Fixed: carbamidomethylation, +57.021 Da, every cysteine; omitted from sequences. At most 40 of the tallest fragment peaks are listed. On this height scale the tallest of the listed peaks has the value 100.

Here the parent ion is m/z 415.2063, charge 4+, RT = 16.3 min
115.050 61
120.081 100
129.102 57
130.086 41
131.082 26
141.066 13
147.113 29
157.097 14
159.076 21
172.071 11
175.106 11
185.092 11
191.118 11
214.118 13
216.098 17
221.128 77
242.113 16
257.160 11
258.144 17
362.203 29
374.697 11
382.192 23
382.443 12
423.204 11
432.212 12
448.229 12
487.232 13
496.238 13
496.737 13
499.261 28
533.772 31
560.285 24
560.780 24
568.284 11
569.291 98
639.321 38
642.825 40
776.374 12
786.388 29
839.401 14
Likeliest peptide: GGGTTFAARPQDHSQK
Est. probability: 99%
Alternative assignments: none in contention
PTMs: none; Monoisotopic mass: 1656.7968 Da; Precursor mass error: -0.4 ppm; Matched intensity: 66%; Bonds covered: 9 of 15; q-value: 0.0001
Peak assignments: {"115.050": "b2", "120.081": "F immonium", "129.102": "y1-H2O", "130.086": "y1-NH3", "131.082": "int GT-CO", "141.066": "int GT-H2O", "147.113": "y1", "159.076": "int GT", "172.071": "b3", "216.098": "int SQ", "257.160": "y2-H2O", "258.144": "y2-NH3", "362.203": "y3", "499.261": "y4", "533.772": "y9²⁺", "560.285": "y10-H2O²⁺", "560.780": "y10-NH3²⁺", "569.291": "y10²⁺", "642.825": "y11²⁺", "839.401": "y7"}

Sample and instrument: Protease for the digest: trypsin. Instrument: Q Exactive (fragmentation by HCD).